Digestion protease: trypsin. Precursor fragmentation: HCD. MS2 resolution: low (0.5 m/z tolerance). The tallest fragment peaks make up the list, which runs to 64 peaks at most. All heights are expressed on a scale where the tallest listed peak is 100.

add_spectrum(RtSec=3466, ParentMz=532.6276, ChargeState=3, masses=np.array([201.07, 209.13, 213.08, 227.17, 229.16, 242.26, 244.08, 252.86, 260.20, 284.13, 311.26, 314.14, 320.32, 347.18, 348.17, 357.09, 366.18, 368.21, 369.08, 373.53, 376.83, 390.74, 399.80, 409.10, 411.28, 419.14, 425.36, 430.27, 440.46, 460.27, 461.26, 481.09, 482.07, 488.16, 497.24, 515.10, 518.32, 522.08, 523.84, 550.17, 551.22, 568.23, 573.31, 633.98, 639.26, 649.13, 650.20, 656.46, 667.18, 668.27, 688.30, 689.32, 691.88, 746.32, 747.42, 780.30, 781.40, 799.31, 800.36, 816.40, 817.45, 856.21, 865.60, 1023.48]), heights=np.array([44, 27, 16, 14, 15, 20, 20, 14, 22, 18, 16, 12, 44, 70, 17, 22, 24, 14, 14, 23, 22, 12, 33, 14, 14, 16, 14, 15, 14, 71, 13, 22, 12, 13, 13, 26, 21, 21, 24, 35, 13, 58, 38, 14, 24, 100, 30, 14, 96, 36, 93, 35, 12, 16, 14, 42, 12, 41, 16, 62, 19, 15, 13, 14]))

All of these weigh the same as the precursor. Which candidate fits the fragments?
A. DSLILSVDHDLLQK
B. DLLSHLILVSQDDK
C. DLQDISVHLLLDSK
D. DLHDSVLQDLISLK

Candidate D.

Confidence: 99%
Fragment annotation: 201.07 a2, 229.16 b2, 260.20 y2, 347.18 y3, 366.18 b3, 390.74 b7++, 460.27 y4, 461.26 y4 13C, 481.09 b4, 550.17 b5-H2O, 551.22 b5-H2O 13C, 568.23 b5, 573.31 y5, 639.26 a6, 667.18 b6, 668.27 b6 13C, 688.30 y6, 689.32 y6 13C, 780.30 b7, 781.40 b7 13C, 816.40 y7, 817.45 y7 13C, 1023.48 b9